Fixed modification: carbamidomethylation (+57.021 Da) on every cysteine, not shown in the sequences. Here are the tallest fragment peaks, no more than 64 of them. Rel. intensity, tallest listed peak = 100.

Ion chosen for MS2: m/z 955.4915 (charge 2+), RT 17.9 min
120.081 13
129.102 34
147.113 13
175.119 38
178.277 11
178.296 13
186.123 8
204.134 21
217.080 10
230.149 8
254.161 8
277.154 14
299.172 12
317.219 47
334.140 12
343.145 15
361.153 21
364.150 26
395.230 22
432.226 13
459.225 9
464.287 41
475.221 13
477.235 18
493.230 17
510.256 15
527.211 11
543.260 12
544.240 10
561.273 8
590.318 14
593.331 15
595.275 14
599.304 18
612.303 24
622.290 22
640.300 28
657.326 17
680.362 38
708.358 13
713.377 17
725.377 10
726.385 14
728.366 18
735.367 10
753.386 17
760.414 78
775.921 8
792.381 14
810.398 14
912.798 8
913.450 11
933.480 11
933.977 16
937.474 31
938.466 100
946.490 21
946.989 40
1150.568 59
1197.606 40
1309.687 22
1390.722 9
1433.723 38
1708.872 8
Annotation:
760.414,y7+
1150.568,b11+
946.989,precursor-H2O++ iso1
1197.606,y11+
175.119,y1+
1433.723,y13-NH3+
946.490,precursor-H2O++
361.153,b4+
599.304,y11++
713.377,b7+
343.145,b4-H2O+
299.172,internal-GQL
Ranked matches: {"MGTAVPRPPQDMGQLGVR": 0.60}
Observed mass: 1908.968 Da

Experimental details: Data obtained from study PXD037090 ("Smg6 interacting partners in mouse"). The sample analysed here came from Mus musculus. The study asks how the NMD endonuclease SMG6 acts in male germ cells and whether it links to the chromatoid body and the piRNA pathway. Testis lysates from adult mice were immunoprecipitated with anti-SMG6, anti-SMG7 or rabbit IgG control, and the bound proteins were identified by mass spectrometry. Sample details: material: chromatoid body from testis; genotype: Smg6 germ-cell conditional knockout (Ngn3-Cre); extract: DDX4 immunoprecipitation (chromatoid body isolation). The protease here was trypsin. Measured on LTQ Orbitrap Elite (HCD).